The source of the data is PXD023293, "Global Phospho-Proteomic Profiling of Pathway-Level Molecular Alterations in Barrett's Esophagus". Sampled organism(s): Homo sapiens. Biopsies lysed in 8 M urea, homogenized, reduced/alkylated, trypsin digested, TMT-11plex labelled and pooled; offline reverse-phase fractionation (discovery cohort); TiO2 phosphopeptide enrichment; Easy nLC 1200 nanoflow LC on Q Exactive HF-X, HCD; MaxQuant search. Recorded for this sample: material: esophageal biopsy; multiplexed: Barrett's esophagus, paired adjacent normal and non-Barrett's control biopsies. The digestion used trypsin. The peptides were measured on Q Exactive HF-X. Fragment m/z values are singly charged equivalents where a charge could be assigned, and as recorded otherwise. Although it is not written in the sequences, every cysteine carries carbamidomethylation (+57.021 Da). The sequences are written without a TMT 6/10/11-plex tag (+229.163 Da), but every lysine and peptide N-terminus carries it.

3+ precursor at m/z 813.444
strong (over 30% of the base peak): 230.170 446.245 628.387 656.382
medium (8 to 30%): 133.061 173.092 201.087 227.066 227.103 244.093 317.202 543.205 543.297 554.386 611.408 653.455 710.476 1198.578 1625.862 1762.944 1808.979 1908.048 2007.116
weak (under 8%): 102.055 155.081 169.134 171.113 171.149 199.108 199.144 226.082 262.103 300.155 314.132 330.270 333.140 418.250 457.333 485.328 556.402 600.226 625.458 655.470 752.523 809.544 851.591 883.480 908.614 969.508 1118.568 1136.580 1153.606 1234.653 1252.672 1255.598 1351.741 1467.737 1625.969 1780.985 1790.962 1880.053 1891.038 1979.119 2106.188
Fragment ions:
102.055	E immonium
133.061	y1
155.081	internal-GP
171.113	internal-VA
171.149	internal-VV-28
173.092	internal-AE-28
199.108	internal-EP-28
199.144	internal-VV
201.087	internal-AE
227.103	internal-EP
230.170	cleaved tag
244.093	y2-18
262.103	y2
300.155	internal-VAE
314.132	internal-PES
317.202	b1
333.140	y3
418.250	a2
446.245	b2
457.333	internal-VK
543.205	internal-PESND
543.297	b3
554.386	internal-PVK
556.402	internal-VKV
600.226	internal-PESNDG
611.408	internal-GPVK
628.387	a4
653.455	internal-PVKV
655.470	internal-VKVV
656.382	b4
752.523	internal-PVKVV
851.591	internal-PVKVVV
969.508	b7
1198.578	b9
1255.598	b10
1780.985	a13
1790.962	b13-18
1808.979	b13
1880.053	a14
1908.048	b14
1979.119	a15
2007.116	b15
2106.188	b16
Best candidate: SEPIPESNDGPVKVVVAEN, probability 0.99
Modified residues: only the fixed ones | Monoisotopic mass: 2437.3106 Da | Intensity explained: 82% | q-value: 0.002 | Source protein: Protein disulfide-isomerase A3 (PDIA3, P30101)